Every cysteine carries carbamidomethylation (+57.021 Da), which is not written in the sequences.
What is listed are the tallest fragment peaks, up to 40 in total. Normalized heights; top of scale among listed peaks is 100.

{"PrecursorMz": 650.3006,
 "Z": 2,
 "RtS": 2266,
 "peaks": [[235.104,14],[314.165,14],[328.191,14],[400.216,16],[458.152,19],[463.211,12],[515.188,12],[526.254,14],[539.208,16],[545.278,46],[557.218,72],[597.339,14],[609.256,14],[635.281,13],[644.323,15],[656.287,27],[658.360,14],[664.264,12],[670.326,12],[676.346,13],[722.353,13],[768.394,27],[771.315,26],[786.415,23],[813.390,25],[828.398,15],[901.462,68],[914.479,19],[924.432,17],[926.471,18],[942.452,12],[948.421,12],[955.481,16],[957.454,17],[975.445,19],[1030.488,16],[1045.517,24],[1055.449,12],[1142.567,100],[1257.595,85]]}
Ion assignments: y4 = 526.254 | y7 +SSL = 813.390 | y8 +E = 942.452 | y8-H2O = 924.432 | y8-NH3²⁺ = 463.211
Proposed sequence: EDIESSLTDYK (confidence 90%)
Elemental formula: C55H86N12O24 | Monoisotopic mass: 1298.5878 Da | Matched intensity: 8% | Backbone bonds with an ion: 3 of 10 | Protein match: Tetratricopeptide SHNi-TPR domain-containing protein (AXX17_At4g42380, A0A178UT22) | Organism: Arabidopsis thaliana | Observed mass: 1298.587 Da | Residues whose order the peaks leave open: E1-I3, S5-L7, T8-K11

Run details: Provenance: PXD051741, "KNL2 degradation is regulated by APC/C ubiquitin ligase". This sample is of Arabidopsis thaliana origin. Conditions of this sample: extract: IgG bead affinity purification, in-gel tryptic digest. The proteins were cleaved with trypsin. Note that the instrument was maXis.